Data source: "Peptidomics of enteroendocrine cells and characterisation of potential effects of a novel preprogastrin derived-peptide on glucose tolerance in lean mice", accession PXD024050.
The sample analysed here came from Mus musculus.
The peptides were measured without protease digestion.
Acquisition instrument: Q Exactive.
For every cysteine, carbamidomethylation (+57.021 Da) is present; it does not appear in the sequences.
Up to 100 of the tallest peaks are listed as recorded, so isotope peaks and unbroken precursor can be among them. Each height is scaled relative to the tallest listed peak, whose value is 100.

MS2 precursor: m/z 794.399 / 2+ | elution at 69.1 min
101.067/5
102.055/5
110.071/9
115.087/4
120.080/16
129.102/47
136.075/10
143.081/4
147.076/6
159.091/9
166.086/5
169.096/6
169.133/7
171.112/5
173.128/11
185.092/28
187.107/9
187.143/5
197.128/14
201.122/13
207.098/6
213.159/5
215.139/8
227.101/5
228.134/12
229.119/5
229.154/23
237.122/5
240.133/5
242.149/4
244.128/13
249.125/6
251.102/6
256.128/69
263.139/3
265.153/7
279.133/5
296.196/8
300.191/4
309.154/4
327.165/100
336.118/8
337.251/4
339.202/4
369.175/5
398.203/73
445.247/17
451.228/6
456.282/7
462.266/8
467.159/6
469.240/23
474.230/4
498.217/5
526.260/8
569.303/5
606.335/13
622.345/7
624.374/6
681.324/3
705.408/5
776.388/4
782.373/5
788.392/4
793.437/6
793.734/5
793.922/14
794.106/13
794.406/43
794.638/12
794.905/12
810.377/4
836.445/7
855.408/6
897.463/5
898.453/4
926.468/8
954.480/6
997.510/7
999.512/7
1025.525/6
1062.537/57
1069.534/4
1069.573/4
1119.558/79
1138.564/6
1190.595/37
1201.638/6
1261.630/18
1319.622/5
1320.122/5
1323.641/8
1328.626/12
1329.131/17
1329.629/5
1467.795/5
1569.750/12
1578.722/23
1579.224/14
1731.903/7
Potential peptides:
1. (+42.01)-AAAAAAGPEMVRGQVF (near certain)
Explained intensity: 48%; Cleavages seen: 12 of 15
What each peak is:
imm. E: 102.055
AA-28 internal: 115.087
imm. F: 120.080
AA internal: 143.081
y1: 166.086
b2: 185.092
PE internal: 227.101
a3: 228.134
b3: 256.128
y2: 265.153
b4-18: 309.154
b4: 327.165
b5: 398.203
b6-18: 451.228
b6: 469.240
b7: 526.260
y5: 606.335
y6: 705.408
y7: 836.445
y9: 1062.537
y10: 1119.558
b12: 1138.564
y11: 1190.595
y12: 1261.630
b14: 1323.641